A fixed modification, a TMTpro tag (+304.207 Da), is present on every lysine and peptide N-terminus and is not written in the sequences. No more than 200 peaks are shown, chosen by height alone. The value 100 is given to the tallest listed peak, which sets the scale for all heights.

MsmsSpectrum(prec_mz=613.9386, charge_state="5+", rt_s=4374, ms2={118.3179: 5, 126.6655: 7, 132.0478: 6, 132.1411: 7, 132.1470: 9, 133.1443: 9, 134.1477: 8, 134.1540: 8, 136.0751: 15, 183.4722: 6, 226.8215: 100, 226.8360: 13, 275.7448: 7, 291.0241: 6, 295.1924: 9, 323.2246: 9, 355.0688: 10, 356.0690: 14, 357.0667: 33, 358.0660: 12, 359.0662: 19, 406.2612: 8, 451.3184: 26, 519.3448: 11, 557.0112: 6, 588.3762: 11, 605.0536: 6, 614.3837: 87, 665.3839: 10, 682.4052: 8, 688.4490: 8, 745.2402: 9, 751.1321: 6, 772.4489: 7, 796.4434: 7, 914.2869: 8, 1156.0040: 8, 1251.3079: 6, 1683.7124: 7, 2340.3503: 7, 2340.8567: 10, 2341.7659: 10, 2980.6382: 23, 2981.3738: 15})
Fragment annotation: 451.3184 y1+ +K | 588.3762 y2+ +H | 406.2612 b1+ +T | 519.3448 b2+ +I | 682.4052 b3+ +Y | 796.4434 b4+ +N | 136.0751 imm. Y | 132.1411 reporter ion | 132.1470 reporter ion | 133.1443 reporter ion | 134.1477 reporter ion | 134.1540 reporter ion
Best hit: TIYNYDEDVKEATEVVHK
ID confidence: 90%
Not ruled out: none in contention
Molecular formula: C119[13C]21H220N26[15N]6O43; Explained intensity: 21%; Cleavages seen: 6 of 17; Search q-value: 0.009; From protein: Uncharacterized protein (Bd0382, Q6MQS8); Measured neutral mass: 3064.657 Da

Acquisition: The sample was obtained from Bdellovibrio bacteriovorus HD100. Recorded for this sample: strain: HD100 and K-12 MG1655; material: cell pellet; genotype: wild type; medium: Ca/HEPES buffer. The peptides come from proteins digested with trypsin. Tandem mass spectra were obtained on Orbitrap Fusion Lumos.